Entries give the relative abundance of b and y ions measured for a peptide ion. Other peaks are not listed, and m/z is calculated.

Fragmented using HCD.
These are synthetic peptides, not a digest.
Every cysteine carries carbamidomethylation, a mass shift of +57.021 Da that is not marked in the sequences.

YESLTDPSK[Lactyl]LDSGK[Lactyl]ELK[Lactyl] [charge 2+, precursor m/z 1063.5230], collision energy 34
293.113:0.55 [b2+], 380.145:0.39 [b3+],
461.261:0.12 [y3+], 709.375:0.10 [y11++],
718.398:0.13 [y5+], 805.430:0.41 [y6+],
920.457:0.33 [y7+], 1033.541:0.31 [y8+],
1233.657:0.08 [y9+], 1320.689:0.13 [y10+],
1417.742:1.00 [y11+], 1532.769:0.18 [y12+],
1633.817:0.13 [y13+]

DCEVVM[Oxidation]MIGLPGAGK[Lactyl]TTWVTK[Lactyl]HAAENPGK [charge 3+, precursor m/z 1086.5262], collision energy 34
147.113:0.11 [y1+], 204.134:0.08 [y2+],
301.187:0.77 [y3+], 415.230:0.16 [y4+],
544.273:0.08 [y5+], 615.310:0.22 [y6+],
686.347:0.20 [y7+], 806.410:0.05 [y14++],
823.406:0.32 [y8+], 934.979:0.06 [y16++],
970.497:0.09 [y17++], 1023.522:0.12 [y9+],
1047.534:1.00 [y19++], 1124.569:0.42 [y10+],
1132.587:0.08 [y21++], 1223.638:0.16 [y11+],
1409.717:0.19 [y12+], 1510.765:0.16 [y13+],
1611.812:0.15 [y14+], 1868.950:0.09 [y16+]

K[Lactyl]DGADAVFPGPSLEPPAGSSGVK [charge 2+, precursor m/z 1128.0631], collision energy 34
147.113:0.04 [y1+], 316.150:0.08 [b2+],
373.172:0.08 [b3+], 444.209:0.06 [b4+],
534.288:0.05 [y6+], 559.236:0.08 [b5+],
630.273:0.05 [b6+], 690.362:0.03 [y15++],
702.378:0.08 [y8+], 729.341:0.04 [b7+],
799.431:1.00 [y9+], 928.473:0.07 [y10+],
1041.557:0.03 [y11+], 1127.537:0.10 [b11+],
1128.589:0.16 [y12+], 1225.642:0.12 [y13+],
1282.664:0.08 [y14+], 1379.717:0.59 [y15+],
1526.785:0.17 [y16+], 1625.853:0.03 [y17+]

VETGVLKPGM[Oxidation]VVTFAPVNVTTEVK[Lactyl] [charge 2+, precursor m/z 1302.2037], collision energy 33
229.118:0.33 [b2+], 330.166:0.14 [b3+],
387.187:0.96 [b4+], 447.245:0.20 [y3+],
486.256:0.85 [b5+], 548.293:0.29 [y4+],
599.340:0.36 [b6+], 649.340:0.40 [y5+],
727.435:0.16 [b7+], 824.488:0.09 [b8+],
862.452:0.29 [y7+], 1003.037:0.19 [y18++],
1028.561:0.11 [b20++], 1058.573:1.00 [y9+],
1059.579:0.61 [y19++], 1127.613:0.17 [b11+],
1129.610:0.36 [y10+], 1276.678:0.21 [y11+],
1377.726:0.23 [y12+], 1476.794:0.19 [y13+],
1545.834:0.32 [b15+], 1575.863:0.14 [y14+],
1741.956:0.23 [b17+], 1876.973:0.39 [y17+]

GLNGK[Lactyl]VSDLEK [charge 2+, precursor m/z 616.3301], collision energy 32
147.113:0.37 [y1+], 171.113:0.68 [b2+],
276.155:0.20 [y2+], 285.156:0.13 [b3+],
342.177:0.15 [b4+], 345.687:0.01 [y6++],
389.239:0.21 [y3+], 445.745:0.05 [y7++],
474.256:0.01 [y8++], 504.266:0.20 [y4+],
531.277:0.05 [y9++], 587.819:0.01 [y10++],
591.298:0.87 [y5+], 641.362:0.02 [b6+],
690.367:1.00 [y6+], 728.394:0.01 [b7+],
843.421:0.02 [b8+], 890.483:0.25 [y7+],
947.504:0.53 [y8+], 1061.547:0.44 [y9+],
1085.547:0.01 [b10+], 1174.631:0.01 [y10+]

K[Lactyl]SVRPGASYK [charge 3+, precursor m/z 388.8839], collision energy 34
147.113:0.69 [y1+], 288.155:0.14 [b2+],
310.176:0.24 [y2+], 384.722:0.08 [b7++],
389.714:0.08 [y7++], 397.208:0.08 [y3+],
428.238:0.06 [b8++], 439.248:0.22 [y8++],
482.764:1.00 [y9++], 525.267:0.07 [y5+],
543.325:0.14 [b4+], 622.320:0.28 [y6+],
697.399:0.08 [b6+], 768.436:0.15 [b7+],
778.421:0.08 [y7+], 855.468:0.28 [b8+]

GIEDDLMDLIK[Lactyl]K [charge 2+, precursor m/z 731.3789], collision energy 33
147.113:0.22 [y1+], 171.113:0.55 [b2+],
300.155:0.06 [b3+], 347.229:1.00 [y2+],
415.182:0.04 [b4+], 460.313:0.30 [y3+],
530.209:0.10 [b5+], 573.397:0.30 [y4+],
643.293:0.03 [b6+], 688.424:0.48 [y5+],
819.464:0.68 [y6+], 889.361:0.03 [b8+],
932.549:0.26 [y7+], 1002.445:0.03 [b9+],
1047.575:0.24 [y8+], 1162.602:0.39 [y9+],
1291.645:0.36 [y10+]

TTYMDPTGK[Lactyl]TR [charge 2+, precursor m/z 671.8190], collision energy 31
175.119:0.33 [y1+], 203.103:0.14 [b2+],
366.166:0.10 [b3+], 366.206:0.07 [y6++],
476.283:0.01 [y3+], 489.240:0.01 [y8++],
497.206:0.05 [b4+], 533.304:0.05 [y4+],
570.771:0.04 [y9++], 612.233:0.02 [b5+],
621.295:0.02 [y10++], 634.352:0.06 [y5+],
709.286:0.01 [b6+], 731.405:1.00 [y6+],
810.334:0.01 [b7+], 846.432:0.34 [y7+],
867.355:0.01 [b8+], 977.472:0.27 [y8+],
1140.535:0.22 [y9+]

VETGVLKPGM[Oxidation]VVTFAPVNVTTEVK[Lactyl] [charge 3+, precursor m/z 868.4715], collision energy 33
110.071:0.02 [y1++], 229.118:0.43 [b2+],
330.166:0.06 [b3+], 387.187:0.08 [b4+],
447.245:0.03 [y3+], 486.256:0.12 [b5+],
514.776:0.03 [b10++], 529.790:0.17 [y9++],
548.293:0.11 [y4+], 564.310:0.04 [b11++],
565.309:0.03 [y10++], 599.340:0.08 [b6+],
649.340:0.19 [y5+], 664.368:0.02 [b13++],
727.435:0.04 [b7+], 738.901:0.01 [y13++],
748.409:0.06 [y6+], 862.452:0.24 [y7+],
871.482:0.03 [b17++], 938.990:0.03 [y17++],
961.520:0.08 [y8+], 1003.037:0.03 [y18++],
1028.544:0.08 [b10+], 1028.561:0.08 [b20++],
1058.573:1.00 [y9+], 1059.579:0.40 [y19++],
1127.613:0.12 [b11+], 1129.610:0.27 [y10+],
1137.624:0.01 [y21++], 1188.148:0.05 [y22++],
1226.681:0.05 [b12+], 1276.678:0.66 [y11+],
1327.729:0.02 [b13+], 1377.726:0.24 [y12+],
1476.794:0.42 [y13+], 1545.834:0.03 [b15+],
1575.863:0.01 [y14+], 1741.956:0.01 [b17+],
1876.973:0.02 [y17+]

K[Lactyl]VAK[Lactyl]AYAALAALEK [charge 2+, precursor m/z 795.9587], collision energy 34
147.113:0.17 [y1+], 276.155:0.15 [y2+],
300.192:0.65 [b2+], 371.229:0.76 [b3+],
389.239:0.20 [y3+], 438.745:0.05 [b7++],
460.277:0.34 [y4+], 474.263:0.09 [b8++],
530.805:0.05 [b9++], 531.314:0.45 [y5+],
566.324:0.03 [b10++], 571.345:0.15 [b4+],
642.382:0.08 [b5+], 644.398:0.20 [y6+],
715.435:0.26 [y7+], 786.472:0.33 [y8+],
947.520:0.09 [b8+], 949.535:0.71 [y9+],
1020.572:0.91 [y10+], 1220.688:0.31 [y11+],
1291.726:1.00 [y12+], 1390.794:0.12 [y13+]